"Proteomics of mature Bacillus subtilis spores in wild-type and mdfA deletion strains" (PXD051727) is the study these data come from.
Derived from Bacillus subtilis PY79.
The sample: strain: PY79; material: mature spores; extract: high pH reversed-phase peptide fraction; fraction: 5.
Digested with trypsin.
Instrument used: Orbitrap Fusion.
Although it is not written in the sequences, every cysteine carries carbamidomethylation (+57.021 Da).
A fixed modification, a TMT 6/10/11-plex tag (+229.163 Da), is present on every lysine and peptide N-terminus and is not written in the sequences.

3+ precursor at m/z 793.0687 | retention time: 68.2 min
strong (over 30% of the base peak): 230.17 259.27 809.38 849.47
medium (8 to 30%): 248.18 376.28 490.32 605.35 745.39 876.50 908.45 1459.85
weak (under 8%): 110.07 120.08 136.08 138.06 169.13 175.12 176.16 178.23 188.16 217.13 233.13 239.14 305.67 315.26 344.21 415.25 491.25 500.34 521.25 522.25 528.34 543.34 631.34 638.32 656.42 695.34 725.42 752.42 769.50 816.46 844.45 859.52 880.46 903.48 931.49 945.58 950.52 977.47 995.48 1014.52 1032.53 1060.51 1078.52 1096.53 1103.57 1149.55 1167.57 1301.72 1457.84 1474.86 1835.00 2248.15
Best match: M[Oxidation]NFGNVSTAM[Oxidation]ITPFDNK 0.99
Modified residues: oxidation on M1 and oxidation on M10
Formula: C98[13C]8H167N23[15N]2O32S2
Explained intensity: 51%
Organism: Bacillus subtilis
Measured neutral mass: 2376.184 Da
Annotation: 376.28 [y1]; 490.32 [y2]; 605.35 [y3]; 752.42 [y4]; 849.47 [y5]; 950.52 [y6]; 491.25 [b2]; 638.32 [b3]; 695.34 [b4]; 809.38 [b5]; 908.45 [b6]; 995.48 [b7]; 1096.53 [b8]; 1167.57 [b9]; 631.34 [b4-CH4SO]; 745.39 [b5-CH4SO]; 844.45 [b6-CH4SO]; 931.49 [b7-CH4SO]; 977.47 [b7-H2O]; 1032.53 [b8-CH4SO]; 1078.52 [b8-H2O]; 1103.57 [b9-CH4SO]; 1149.55 [b9-H2O]; 880.46 [a6]; 120.08 [imm(F)]; 230.17 [whole tag]